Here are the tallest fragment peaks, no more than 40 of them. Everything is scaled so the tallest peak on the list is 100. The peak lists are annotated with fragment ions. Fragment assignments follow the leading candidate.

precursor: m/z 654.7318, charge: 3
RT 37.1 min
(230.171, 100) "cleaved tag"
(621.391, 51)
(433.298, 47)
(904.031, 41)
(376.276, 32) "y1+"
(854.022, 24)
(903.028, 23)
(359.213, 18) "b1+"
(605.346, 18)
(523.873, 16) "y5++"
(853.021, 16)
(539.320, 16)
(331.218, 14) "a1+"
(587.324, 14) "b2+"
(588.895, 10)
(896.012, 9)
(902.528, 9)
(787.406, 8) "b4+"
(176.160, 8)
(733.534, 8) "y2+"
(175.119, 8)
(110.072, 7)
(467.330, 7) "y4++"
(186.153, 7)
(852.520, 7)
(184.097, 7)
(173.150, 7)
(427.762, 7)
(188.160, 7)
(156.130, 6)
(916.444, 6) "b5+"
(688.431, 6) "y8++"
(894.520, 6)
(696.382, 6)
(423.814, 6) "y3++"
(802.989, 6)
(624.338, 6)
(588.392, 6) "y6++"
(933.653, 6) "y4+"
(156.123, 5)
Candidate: (tmt)-EK(succ)AEELSLK(tmt)K(tmt) (90%)
Modifications: a TMT 6/10/11-plex tag on the N-terminus, succinylation on K2, a TMT 6/10/11-plex tag on K9 and a TMT 6/10/11-plex tag on K10
Precursor error: +4.2 ppm
Bond coverage: 8 of 9
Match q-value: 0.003
From protein: Myomesin-1 (Myom1, Q62234)
Order not shown by the fragments: A3-E4

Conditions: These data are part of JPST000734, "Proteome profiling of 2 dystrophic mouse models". The analysed material came from Mus musculus. The sample: strain: C57BL/6 background; material: tibialis anterior muscle; health: mixed: healthy and Duchenne muscular dystrophy models; time: 80 weeks of age; multiplexed genotypes: wild type, mdx, mdx52 (3 mice each); fraction: IEF fraction 51. Protease for the digest: trypsin. The measurements used Q Exactive as the mass spectrometer and HCD for fragmentation.